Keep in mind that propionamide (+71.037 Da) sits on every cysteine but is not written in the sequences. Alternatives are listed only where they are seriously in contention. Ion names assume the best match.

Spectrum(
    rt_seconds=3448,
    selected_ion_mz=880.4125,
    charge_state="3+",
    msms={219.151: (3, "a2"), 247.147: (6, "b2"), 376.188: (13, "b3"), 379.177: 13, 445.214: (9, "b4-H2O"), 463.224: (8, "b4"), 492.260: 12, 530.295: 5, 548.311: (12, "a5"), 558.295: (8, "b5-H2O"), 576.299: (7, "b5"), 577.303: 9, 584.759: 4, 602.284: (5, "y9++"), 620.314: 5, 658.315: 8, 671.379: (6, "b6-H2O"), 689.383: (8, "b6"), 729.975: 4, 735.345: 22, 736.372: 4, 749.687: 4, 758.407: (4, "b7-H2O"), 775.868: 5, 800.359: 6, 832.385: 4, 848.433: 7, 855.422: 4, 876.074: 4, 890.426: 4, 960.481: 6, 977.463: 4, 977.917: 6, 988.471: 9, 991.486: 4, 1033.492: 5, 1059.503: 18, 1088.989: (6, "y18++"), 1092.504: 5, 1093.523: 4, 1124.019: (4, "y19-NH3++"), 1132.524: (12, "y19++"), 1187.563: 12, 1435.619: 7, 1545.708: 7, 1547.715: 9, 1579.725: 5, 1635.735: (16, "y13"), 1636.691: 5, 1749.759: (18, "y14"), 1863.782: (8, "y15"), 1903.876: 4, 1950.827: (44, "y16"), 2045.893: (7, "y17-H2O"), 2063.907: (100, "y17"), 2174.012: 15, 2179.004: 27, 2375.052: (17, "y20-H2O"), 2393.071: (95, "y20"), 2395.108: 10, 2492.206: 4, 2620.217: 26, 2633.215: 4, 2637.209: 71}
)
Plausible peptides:
#1 FVESILSNNTTDDHCQEFVNQK - 0.90
PTMs: only the fixed ones; Molecular formula: C112H171N31O41S; Precursor error: +7.1 ppm; Matched intensity: 52%; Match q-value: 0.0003; Protein match: E3 ubiquitin-protein ligase HUWE1 (HUWE1, Q7Z6Z7); Position in protein: 776-797

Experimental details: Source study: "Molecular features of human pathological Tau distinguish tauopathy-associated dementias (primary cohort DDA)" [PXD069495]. The sample comes from Homo sapiens. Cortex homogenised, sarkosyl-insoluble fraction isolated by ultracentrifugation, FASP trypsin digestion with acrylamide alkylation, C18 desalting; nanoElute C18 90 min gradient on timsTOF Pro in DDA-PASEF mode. Experimental condition: material: cerebral cortex; clinical group: chronic traumatic encephalopathy; extract: sarkosyl-insoluble fraction. Digestion enzyme: trypsin. The data come from timsTOF Pro.